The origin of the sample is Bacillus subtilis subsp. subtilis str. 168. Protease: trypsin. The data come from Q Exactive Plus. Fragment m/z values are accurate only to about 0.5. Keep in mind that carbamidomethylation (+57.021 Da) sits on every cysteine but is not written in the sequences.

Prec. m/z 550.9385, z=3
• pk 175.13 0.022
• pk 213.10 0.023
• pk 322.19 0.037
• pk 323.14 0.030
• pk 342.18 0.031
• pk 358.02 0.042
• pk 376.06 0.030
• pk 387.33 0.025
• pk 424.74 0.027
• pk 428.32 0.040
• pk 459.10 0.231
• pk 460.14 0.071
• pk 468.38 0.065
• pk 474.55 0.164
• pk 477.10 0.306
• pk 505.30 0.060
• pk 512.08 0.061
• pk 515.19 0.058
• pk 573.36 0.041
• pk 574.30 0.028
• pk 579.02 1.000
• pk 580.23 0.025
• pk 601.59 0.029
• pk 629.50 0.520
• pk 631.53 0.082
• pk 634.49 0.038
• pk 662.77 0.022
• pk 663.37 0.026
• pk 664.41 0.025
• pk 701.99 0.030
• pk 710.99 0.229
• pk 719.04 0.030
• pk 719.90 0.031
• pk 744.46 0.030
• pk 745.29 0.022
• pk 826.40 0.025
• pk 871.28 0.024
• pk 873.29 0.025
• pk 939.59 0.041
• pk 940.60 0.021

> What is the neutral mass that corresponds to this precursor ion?
Using (m/z − 1.00728) × 3, the mass is 1649.794 Da.

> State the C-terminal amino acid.
Lysine, K.

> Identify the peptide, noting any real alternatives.
ETYTAPDEIAHYIK (prob. 0.98)

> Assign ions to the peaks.
| m/z | ion |
|---|---|
| 213.10 | b2-H2O |
| 376.06 | b3-H2O |
| 474.55 | y12³⁺ |
| 477.10 | b4-H2O |
| 579.02 | y10²⁺ |
| 629.50 | y11²⁺ |
| 631.53 | y5 |
| 663.37 | b6 |
| 710.99 | y12²⁺ |
| 744.46 | y6 |

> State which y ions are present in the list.
y5, y6, y10, y11 and y12.